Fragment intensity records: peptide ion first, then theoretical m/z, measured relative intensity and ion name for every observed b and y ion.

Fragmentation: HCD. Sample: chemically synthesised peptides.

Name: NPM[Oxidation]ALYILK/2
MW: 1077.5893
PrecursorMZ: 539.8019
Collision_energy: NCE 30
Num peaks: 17
147.113 24 y1
212.103 6 b2
260.197 19 y2
359.138 3 b3
373.281 7 y3
430.175 3 b4
434.254 3 y7^2
482.780 100 y8^2
536.344 19 y4
543.260 3 b5
649.428 10 y5
706.323 5 b6
720.465 31 y6
819.407 4 b7
867.501 11 y7
932.491 1 b8
964.554 1 y8

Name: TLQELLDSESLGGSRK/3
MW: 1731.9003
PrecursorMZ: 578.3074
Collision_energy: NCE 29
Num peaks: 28
147.113 2 y1
215.139 32 b2
252.648 2 y5^2
309.190 2 y6^2
343.198 6 b3
352.706 4 y7^2
417.227 1 y8^2
447.267 4 y4
460.743 13 y9^2
472.240 4 b4
504.289 24 y5
518.257 26 y10^2
574.799 36 y11^2
585.324 2 b5
617.373 8 y6
631.341 35 y12^2
695.862 61 y13^2
698.408 1 b6
704.405 15 y7
759.892 100 y14^2
813.435 1 b7
816.434 5 y15^2
833.448 5 y8
900.467 1 b8
920.480 13 y9
1035.506 16 y10
1148.591 8 y11
1261.675 4 y12

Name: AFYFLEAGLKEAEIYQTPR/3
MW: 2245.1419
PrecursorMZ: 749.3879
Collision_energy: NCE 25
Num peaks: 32
175.119 5 y1
219.113 48 b2
272.172 11 y2
332.674 13 y5^2
373.219 10 y3
382.176 38 b3
389.216 7 y6^2
501.278 30 y4
529.245 16 b4
617.825 8 y10^2
635.329 9 b11^2
642.329 12 b5
664.341 67 y5
670.848 8 b12^2
674.367 6 y11^2
702.878 30 y12^2
735.369 17 b13^2
738.396 43 y13^2
771.371 12 b6
777.425 27 y6
802.918 64 y14^2
842.408 6 b7
859.460 73 y15^2
906.468 18 y7
932.994 89 y16^2
937.472 5 b16^2
977.505 14 y8
1012.514 7 b9
1014.525 100 y17^2
1106.548 7 y9
1269.651 4 b11
1469.731 13 b13

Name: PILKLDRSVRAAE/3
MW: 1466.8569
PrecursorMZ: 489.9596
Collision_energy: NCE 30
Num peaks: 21
148.060 2 y1
211.144 11 b2
219.098 1 y2
290.135 1 y3
324.228 2 b3
394.722 6 y7^2
418.771 1 b7^2
446.236 1 y4
452.236 1 y8^2
452.323 1 b4
462.287 1 b8^2
508.778 7 y9^2
511.821 1 b9^2
545.304 1 y5
572.825 19 y10^2
629.367 100 y11^2
632.336 1 y6
660.909 1 b12^2
680.434 1 b6
685.909 34 y12^2
788.437 1 y7

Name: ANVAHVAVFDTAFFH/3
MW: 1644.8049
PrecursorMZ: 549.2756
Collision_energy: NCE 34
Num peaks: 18
156.077 100 y1
186.087 13 b2
285.156 1 b3
296.664 1 b6^2
303.145 24 y2
332.182 2 b7^2
450.214 13 y3
493.252 11 b5
521.251 9 y4
592.320 16 b6
622.298 10 y5
663.357 26 b7
737.325 11 y6
762.426 14 b8
884.394 5 y7
983.462 2 y8
1054.499 2 y9
1153.568 1 y10

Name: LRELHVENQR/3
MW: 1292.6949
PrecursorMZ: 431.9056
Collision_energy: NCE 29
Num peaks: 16
175.119 12 y1
303.178 7 y2
323.169 11 y5^2
325.193 100 b5^2
374.727 13 b6^2
391.699 13 y6^2
399.235 17 b3
417.220 34 y3
439.248 15 b7^2
448.241 14 y7^2
496.270 4 b8^2
512.319 28 b4
546.263 89 y4
560.299 4 b9^2
645.331 66 y5
649.378 53 b5

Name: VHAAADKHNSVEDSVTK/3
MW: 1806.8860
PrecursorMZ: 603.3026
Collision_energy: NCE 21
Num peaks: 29
147.113 3 y1
237.135 36 b2
248.160 2 y2
308.172 10 b3
379.209 2 b4
415.717 3 b8^2
434.261 6 y4
472.738 5 b9^2
489.741 2 y9^2
516.255 3 b10^2
549.288 1 y5
558.270 20 y10^2
565.273 19 b6
565.789 2 b11^2
622.318 37 y11^2
630.310 1 b12^2
678.330 4 y6
679.831 2 y12^2
687.823 9 b13^2
693.368 7 b7
715.350 5 y13^2
731.339 2 b14^2
750.868 19 y14^2
777.399 3 y7
780.874 2 b15^2
786.387 100 y15^2
831.398 3 b16^2
864.431 2 y8
978.474 4 y9